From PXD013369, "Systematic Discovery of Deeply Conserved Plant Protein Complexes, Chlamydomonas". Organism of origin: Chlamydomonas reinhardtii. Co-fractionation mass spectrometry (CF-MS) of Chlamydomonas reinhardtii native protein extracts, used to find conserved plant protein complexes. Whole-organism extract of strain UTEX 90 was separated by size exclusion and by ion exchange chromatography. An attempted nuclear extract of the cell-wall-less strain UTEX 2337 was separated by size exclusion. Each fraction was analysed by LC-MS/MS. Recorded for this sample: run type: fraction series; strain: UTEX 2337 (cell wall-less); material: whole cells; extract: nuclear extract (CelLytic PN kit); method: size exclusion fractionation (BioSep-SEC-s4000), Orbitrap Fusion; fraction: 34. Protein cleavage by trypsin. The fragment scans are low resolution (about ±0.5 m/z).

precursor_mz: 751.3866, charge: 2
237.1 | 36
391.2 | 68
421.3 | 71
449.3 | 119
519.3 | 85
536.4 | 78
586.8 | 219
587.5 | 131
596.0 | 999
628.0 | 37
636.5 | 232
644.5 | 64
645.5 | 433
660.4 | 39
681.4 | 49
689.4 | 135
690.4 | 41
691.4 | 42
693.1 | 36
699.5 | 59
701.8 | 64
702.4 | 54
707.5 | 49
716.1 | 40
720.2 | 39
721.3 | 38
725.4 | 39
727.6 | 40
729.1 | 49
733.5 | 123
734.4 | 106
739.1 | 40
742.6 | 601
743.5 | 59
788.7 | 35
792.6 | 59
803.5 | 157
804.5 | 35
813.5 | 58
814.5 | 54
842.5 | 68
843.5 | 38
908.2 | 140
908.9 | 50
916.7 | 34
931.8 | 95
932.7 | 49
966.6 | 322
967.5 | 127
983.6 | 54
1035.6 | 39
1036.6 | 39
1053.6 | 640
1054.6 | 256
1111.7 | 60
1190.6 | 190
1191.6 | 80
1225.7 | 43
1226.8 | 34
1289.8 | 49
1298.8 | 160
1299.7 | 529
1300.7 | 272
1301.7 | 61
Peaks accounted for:
| m/z | ion |
|---|---|
| 391.2 | y3 |
| 519.3 | y4 |
| 689.4 | y6 |
| 803.5 | y7 |
| 966.6 | y8 |
| 1053.6 | y9 |
| 1190.6 | y10 |
| 596.0 | y10++ |
| 1289.8 | y11 |
| 645.5 | y11++ |
| 449.3 | b4 |
| 536.4 | b5 |
| 699.5 | b6 |
| 813.5 | b7 |
| 983.6 | b9 |
| 1111.7 | b10 |
| 1035.6 | y9-H2O |
| 1036.6 | y9-NH3 |
| 586.8 | y10-H2O++ |
| 636.5 | y11-H2O++ |
| 681.4 | b6-H2O |
| 421.3 | a4 |
| 842.5 | a8 |
| 1299.7 | a12 |
| 742.6 | parent-H2O++ |
| 690.4 | y6 isotope |
| 804.5 | y7 isotope |
| 967.5 | y8 isotope |
| 1054.6 | y9 isotope |
| 1191.6 | y10 isotope |
Sequence: VLVHSYNGIQSER [99%]
Theoretical neutral mass: 1500.7685 Da
Precursor mass error: -6.6 ppm
Cleavages seen: 8 of 12
Neutral mass: 1500.759 Da
Order not fixed by the main ion series: V1-L2, G8-I9, S11-R13